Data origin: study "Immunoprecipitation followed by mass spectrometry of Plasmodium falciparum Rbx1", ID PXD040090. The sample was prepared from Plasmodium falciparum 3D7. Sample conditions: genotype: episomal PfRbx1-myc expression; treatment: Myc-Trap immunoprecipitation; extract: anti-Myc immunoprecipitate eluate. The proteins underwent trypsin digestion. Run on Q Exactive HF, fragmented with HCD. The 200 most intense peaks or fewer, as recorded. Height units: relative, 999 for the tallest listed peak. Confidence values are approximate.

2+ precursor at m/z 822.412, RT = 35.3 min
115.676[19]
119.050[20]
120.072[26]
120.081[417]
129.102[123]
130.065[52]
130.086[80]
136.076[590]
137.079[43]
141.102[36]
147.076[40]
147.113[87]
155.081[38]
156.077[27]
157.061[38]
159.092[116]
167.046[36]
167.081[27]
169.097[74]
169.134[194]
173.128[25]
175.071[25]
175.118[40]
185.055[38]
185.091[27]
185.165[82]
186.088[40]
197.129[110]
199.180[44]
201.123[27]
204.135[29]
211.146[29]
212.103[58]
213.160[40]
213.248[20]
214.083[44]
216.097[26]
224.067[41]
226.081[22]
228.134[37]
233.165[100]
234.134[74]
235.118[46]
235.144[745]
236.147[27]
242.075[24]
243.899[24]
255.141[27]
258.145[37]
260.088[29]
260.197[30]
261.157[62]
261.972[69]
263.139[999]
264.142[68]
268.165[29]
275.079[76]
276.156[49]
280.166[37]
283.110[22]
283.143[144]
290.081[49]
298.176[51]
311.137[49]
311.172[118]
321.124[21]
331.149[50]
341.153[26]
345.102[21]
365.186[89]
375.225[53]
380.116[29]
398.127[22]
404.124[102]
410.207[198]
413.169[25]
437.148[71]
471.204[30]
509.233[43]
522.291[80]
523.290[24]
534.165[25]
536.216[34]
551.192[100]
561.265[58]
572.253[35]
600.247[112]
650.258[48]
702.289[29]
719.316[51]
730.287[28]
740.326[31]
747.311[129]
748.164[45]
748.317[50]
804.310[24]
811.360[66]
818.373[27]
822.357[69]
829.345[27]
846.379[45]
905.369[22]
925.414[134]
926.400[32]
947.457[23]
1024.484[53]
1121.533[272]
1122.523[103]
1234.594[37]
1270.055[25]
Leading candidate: VYFLPVNC[Carbamidomethyl]EFVEK
Posterior probability: 99%
Mods: carbamidomethylation on C8; Protein match: carbamoyl-phosphate synthase (ammonia) (PF3D7_1308200, Q8IEN3); Location: 733-745; Residues whose order the peaks leave open: V1-Y2, C8-E9
Fragment matches:
* 120.081 = immonium F
* 129.102 = y1-H2O
* 130.086 = y1-NH3
* 136.076 = immonium Y
* 137.079 = immonium Y isotope
* 147.113 = y1
* 169.134 = int PV-CO
* 197.129 = int PV
* 211.146 = int LP
* 235.144 = a2
* 236.147 = a2 isotope
* 258.145 = y2-H2O
* 263.139 = b2
* 264.142 = b2 isotope
* 275.079 = int NC[Carbamidomethyl]
* 276.156 = y2
* 283.143 = int YF-CO
* 290.081 = int C[Carbamidomethyl]E
* 311.137 = int YF
* 311.172 = int PVN
* 375.225 = y3
* 404.124 = int NC[Carbamidomethyl]E
* 410.207 = b3
* 437.148 = int C[Carbamidomethyl]EF
* 471.204 = int PVNC[Carbamidomethyl]
* 522.291 = y4
* 523.290 = y4 isotope
* 536.216 = int C[Carbamidomethyl]EFV
* 551.192 = int NC[Carbamidomethyl]EF
* 561.265 = y9++
* 600.247 = int PVNC[Carbamidomethyl]E
* 747.311 = int PVNC[Carbamidomethyl]EF
* 748.317 = int PVNC[Carbamidomethyl]EF isotope
* 811.360 = y6
* 925.414 = y7
* 1024.484 = y8
* 1121.533 = y9
* 1234.594 = y10